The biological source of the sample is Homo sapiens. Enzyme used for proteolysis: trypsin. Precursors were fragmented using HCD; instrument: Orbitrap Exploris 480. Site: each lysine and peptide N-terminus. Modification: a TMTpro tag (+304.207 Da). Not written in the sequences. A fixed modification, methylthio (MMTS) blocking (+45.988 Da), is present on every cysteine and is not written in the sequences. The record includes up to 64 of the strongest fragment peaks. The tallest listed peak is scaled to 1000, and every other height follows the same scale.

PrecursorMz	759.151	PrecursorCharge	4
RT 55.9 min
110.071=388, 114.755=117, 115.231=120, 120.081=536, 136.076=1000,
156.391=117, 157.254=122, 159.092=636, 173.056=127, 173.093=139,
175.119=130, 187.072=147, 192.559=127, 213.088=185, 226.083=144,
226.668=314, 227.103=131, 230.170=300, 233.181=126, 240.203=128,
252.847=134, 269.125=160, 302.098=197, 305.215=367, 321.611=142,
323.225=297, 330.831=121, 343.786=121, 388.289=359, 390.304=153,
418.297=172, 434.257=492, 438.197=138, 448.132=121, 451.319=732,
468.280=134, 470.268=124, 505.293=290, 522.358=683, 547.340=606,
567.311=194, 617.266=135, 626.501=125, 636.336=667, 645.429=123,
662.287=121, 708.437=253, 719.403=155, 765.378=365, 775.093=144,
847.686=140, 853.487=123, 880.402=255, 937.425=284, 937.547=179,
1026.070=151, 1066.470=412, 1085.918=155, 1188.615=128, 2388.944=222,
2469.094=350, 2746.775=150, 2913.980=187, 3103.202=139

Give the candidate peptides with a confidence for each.
EAMEDGEIDGNKVTLDWAK
Reliability: very strong

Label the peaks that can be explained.
451.319 is y1, 522.358 is y2, 636.336 is b3, 159.092 is W immonium, 434.257 is b1, 1066.470 is b7, 305.215 is intact tag, 765.378 is b4, 505.293 is b2, 937.425 is b6, 880.402 is b5, 708.437 is y3, 302.098 is EDG internal, 719.403 is DGNK internal

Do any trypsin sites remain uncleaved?
No cut occurred after K12, so the count is 1.

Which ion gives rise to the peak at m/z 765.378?
m/z 765.378 = b4; the first 4 residues (EAME), charge 1+.